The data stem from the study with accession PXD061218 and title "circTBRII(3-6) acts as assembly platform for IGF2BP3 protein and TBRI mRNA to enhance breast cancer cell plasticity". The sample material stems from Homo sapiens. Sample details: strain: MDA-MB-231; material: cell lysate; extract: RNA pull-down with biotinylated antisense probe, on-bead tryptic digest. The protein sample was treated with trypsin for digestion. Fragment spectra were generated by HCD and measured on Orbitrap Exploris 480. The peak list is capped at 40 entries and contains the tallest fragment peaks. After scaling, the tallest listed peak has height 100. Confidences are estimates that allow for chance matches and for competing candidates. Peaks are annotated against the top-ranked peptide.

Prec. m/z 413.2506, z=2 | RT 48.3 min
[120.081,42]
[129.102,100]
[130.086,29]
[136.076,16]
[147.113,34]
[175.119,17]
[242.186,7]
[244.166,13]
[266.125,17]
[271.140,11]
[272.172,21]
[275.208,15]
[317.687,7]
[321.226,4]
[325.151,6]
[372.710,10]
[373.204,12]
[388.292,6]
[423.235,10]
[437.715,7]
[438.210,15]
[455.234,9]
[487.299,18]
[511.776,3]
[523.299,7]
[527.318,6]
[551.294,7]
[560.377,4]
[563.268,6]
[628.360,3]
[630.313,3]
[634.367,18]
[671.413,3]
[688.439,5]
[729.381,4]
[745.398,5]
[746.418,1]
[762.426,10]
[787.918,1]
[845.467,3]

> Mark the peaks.
147.113: y1+
275.208: y2+
388.292: y3+
560.377: y5+
688.439: y6+
266.125: b2+
438.210: b4+
551.294: b5+
129.102: y1-H2O+
130.086: y1-NH3+
671.413: y6-NH3+
523.299: a5+

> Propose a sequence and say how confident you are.
HQTAIKK (very high)

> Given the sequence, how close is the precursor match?
The theoretical m/z is 413.2507, which gives an error of -0.2 ppm.

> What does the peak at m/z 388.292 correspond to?
m/z 388.292 corresponds to y3+, i.e. the last 3 residues (IKK), charge 1+.